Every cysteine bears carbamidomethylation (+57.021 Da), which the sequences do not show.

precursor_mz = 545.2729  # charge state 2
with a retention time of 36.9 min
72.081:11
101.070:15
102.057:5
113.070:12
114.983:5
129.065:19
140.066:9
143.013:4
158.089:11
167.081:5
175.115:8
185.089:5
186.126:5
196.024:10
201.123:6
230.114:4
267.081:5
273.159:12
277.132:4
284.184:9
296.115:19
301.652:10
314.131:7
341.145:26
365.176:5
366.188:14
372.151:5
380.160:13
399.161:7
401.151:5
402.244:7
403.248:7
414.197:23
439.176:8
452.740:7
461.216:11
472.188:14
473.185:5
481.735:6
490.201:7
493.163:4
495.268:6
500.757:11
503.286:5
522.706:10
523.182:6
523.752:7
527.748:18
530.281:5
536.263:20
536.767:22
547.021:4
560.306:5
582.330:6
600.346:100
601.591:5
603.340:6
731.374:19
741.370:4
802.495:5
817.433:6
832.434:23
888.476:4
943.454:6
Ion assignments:
- 175.115: y1
- 402.244: y3
- 503.286: y4
- 600.346: y5
- 731.374: y6
- 366.188: y6^2+
- 832.434: y7
- 129.065: b2
- 490.201: b5
- 158.089: y1-17
- 582.330: y5-18
- 943.454: y8-18
- 341.145: b4-18
- 472.188: b5-18
- 101.070: a2
- 230.114: a3
- 536.263: p-18^2+
- 536.767: p-17^2+
Matches:
* GAETMPTLNR | 99%
PTMs: none
Molecular formula: C44H76N14O16S
Calculated monoisotopic mass: 1088.5284 Da
Mass error: +2.6 ppm
Intensity explained: 48%
Bond coverage: 7 of 9
Protein: Glycosyl transferase family 2 (wcaA, I3R569)
Protein positions: 120-129
Species: Haloferax mediterranei
Stretches of unproven order: G1-A2, L8-N9

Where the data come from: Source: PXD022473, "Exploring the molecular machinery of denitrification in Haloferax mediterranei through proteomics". Origin (species): Haloferax mediterranei ATCC 33500. The sample: strain: R-4 (ATCC 33500); material: membrane fraction (detergent micelles); genotype: wild type; treatment: anaerobic with 50 mM nitrate (denitrifying); time: 6 days anaerobic incubation; medium: 20% salt water with 0.5% yeast extract; extract: Triton X-100 solubilised membrane proteins; method: reversed-phase peptide LC, positive ESI QTOF, Auto MS/MS. Digestion of the proteins employed trypsin. Fragmentation by CID.